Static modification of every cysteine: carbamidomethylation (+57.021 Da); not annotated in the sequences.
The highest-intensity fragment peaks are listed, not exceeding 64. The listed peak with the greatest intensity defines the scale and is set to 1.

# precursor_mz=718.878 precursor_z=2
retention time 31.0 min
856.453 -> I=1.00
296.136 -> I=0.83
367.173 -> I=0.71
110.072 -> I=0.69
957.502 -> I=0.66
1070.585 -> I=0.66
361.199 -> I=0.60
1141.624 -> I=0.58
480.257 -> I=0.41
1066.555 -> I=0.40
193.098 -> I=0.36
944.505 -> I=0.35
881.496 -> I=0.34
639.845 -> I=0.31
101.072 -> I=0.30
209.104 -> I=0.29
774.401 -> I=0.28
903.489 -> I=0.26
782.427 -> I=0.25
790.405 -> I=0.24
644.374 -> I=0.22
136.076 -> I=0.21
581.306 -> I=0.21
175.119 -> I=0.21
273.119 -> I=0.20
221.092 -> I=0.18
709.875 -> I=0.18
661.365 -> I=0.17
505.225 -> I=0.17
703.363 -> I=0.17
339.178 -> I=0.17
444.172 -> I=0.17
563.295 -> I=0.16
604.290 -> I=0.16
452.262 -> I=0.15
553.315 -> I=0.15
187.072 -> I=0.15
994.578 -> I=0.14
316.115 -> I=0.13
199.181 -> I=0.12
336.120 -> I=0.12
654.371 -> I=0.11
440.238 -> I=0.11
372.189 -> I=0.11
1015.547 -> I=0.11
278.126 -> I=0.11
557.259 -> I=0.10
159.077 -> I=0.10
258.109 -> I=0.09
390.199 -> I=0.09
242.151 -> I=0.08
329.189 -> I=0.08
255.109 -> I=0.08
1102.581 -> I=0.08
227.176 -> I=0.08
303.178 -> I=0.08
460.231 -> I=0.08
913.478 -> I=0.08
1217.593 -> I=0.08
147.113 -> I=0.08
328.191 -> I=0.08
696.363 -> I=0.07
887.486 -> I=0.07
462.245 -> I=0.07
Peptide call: TGHALTPDELINR (very strong)
Molecular formula: C61H101N19O21; Monoisotopic mass: 1435.7419 Da; Matched intensity: 54%; Cleavages seen: 7 of 12; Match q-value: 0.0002; Observed mass: 1435.741 Da
Marked peaks:
856.453 -> I=1.00 y7
296.136 -> I=0.83 b3
367.173 -> I=0.71 b4
110.072 -> I=0.69 imm. H
957.502 -> I=0.66 y8
1070.585 -> I=0.66 y9
361.199 -> I=0.60 ?
1141.624 -> I=0.58 y10
480.257 -> I=0.41 b5
1066.555 -> I=0.40 ?
193.098 -> I=0.36 ?
944.505 -> I=0.35 ?
881.496 -> I=0.34 ?
639.845 -> I=0.31 y11 2+
101.072 -> I=0.30 ?
209.104 -> I=0.29 int. HA
774.401 -> I=0.28 ?
903.489 -> I=0.26 ?
782.427 -> I=0.25 ?
790.405 -> I=0.24 ?
644.374 -> I=0.22 y5
136.076 -> I=0.21 ?
581.306 -> I=0.21 b6
175.119 -> I=0.21 y1
273.119 -> I=0.20 ?
221.092 -> I=0.18 ?
709.875 -> I=0.18 parent-H2O 2+
661.365 -> I=0.17 ?
505.225 -> I=0.17 ?
703.363 -> I=0.17 ?
339.178 -> I=0.17 a4
444.172 -> I=0.17 ?
563.295 -> I=0.16 b6-H2O
604.290 -> I=0.16 ?
452.262 -> I=0.15 a5
553.315 -> I=0.15 a6
187.072 -> I=0.15 ?
994.578 -> I=0.14 ?
316.115 -> I=0.13 ?
199.181 -> I=0.12 int. LI-CO
336.120 -> I=0.12 ?
654.371 -> I=0.11 ?
440.238 -> I=0.11 ?
372.189 -> I=0.11 ?
1015.547 -> I=0.11 ?
278.126 -> I=0.11 b3-H2O
557.259 -> I=0.10 ?
159.077 -> I=0.10 b2
258.109 -> I=0.09 ?
390.199 -> I=0.09 ?
242.151 -> I=0.08 ?
329.189 -> I=0.08 ?
255.109 -> I=0.08 ?
1102.581 -> I=0.08 ?
227.176 -> I=0.08 int. LI
303.178 -> I=0.08 ?
460.231 -> I=0.08 ?
913.478 -> I=0.08 ?
1217.593 -> I=0.08 ?
147.113 -> I=0.08 ?
328.191 -> I=0.08 ?
696.363 -> I=0.07 ?
887.486 -> I=0.07 ?
462.245 -> I=0.07 b5-H2O
Looks chimeric with: GYDSAGLAVVDNEK/2 at m/z 719.35, with y1 147.113, b2 221.092, b3 336.120, y3 390.199, y4 505.225, y5 604.290, y6 703.363, y7 774.401, y8 887.486, y9 944.505, y10 1015.547, y11 1102.581, y12 1217.593

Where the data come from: This one is from Photorhabdus laumondii. The proteins had been digested by trypsin. For these measurements the instrument was Q Exactive.